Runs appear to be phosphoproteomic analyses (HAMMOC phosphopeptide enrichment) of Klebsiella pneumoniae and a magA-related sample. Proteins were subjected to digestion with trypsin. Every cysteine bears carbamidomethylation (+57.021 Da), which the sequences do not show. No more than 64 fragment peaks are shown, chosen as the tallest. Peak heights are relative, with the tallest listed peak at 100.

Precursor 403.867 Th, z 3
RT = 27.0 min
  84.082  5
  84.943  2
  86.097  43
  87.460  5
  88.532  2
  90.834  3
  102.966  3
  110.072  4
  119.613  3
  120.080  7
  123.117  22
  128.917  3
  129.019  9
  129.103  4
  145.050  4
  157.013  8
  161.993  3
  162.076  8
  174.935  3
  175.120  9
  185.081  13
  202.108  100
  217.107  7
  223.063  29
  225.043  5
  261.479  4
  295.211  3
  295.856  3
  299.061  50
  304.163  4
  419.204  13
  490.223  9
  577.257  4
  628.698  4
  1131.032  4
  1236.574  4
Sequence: FRDLTSGEER
ID confidence: secure, 99%
Alternative assignments: none found
Mods: none
Chemical formula: C50H80N16O19
Share of listed intensity explained: 24%
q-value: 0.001
Observed mass: 1208.579 Da
Identified fragments:
| m/z | ion |
|---|---|
| 86.097 | Imm-L/I |
| 120.080 | Imm-F |
| 175.120 | y1 |
| 217.107 | y3++ |
| 304.163 | y2 |
| 419.204 | b3 |
| 490.223 | y4 |
| 577.257 | y5 |